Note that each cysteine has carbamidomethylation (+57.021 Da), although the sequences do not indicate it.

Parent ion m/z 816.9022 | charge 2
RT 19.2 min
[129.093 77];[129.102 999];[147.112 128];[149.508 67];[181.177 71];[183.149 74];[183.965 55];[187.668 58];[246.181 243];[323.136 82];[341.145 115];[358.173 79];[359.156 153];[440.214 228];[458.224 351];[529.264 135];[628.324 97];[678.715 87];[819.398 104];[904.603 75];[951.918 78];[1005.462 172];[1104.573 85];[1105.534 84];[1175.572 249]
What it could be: {"DDKVAVGELTDEDVK": "99%"}
Modified residues: none | Formula: C68H113N17O29 | Error: +0.5 ppm | Residues the ladder does not order: D1-K3, G7-E8, L9-D13
Identified fragments:
y1-H2O: 129.102
y1: 147.112
y2: 246.181
b3-H2O: 341.145
b3: 359.156
b4-H2O: 440.214
b4: 458.224
b5: 529.264
b6: 628.324
y7: 819.398
y9: 1005.462
y11: 1175.572

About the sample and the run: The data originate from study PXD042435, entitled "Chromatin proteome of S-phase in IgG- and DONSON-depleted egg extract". The sample analysed here came from Xenopus laevis. Proteolytic enzyme: trypsin. Note that the instrument was Orbitrap Fusion Lumos.